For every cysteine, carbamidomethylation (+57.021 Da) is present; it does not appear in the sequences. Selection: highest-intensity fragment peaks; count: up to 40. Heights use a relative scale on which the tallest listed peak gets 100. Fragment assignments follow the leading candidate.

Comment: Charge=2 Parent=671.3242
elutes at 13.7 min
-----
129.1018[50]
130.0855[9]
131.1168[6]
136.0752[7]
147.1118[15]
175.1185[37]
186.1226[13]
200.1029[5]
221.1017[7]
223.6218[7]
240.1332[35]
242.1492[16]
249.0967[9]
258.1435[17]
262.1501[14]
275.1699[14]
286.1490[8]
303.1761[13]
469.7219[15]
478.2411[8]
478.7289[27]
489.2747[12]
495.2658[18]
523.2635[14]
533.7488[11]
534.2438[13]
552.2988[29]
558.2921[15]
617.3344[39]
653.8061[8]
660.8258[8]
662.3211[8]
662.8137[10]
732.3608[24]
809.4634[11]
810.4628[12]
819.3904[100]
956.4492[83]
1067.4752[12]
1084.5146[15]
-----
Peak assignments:
175.1185,y1
303.1761,y2
489.2747,y4
617.3344,y5
732.3608,y6
819.3904,y7
956.4492,y8
478.7289,y8++
1084.5146,y9
258.1435,b3
523.2635,b5
286.1490,y2-NH3
469.7219,y8-H2O++
1067.4752,y9-NH3
533.7488,y9-H2O++
534.2438,y9-NH3++
240.1332,b3-H2O
495.2658,a5
662.3211,prec-H2O++
662.8137,prec-NH3++
242.1492,int(LQ)
Peptide matches:
1. GSLQHSDQSVQR	0.99
Mods: none; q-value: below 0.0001; Source protein: Transcription termination factor 2 (Ttf2, Q5NC05); Residues: 358-369; Species: Mus musculus; Order not fixed by the main ion series: G1-L3, S9-V10

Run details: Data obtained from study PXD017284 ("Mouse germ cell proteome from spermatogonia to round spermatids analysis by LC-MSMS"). The sample analysed here came from Mus musculus. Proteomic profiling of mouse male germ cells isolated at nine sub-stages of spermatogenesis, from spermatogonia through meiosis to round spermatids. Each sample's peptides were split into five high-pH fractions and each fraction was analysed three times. The sample: material: male germ cells; fraction: fraction 1. Digested with trypsin. Spectra from Q Exactive HF, fragmentation method HCD.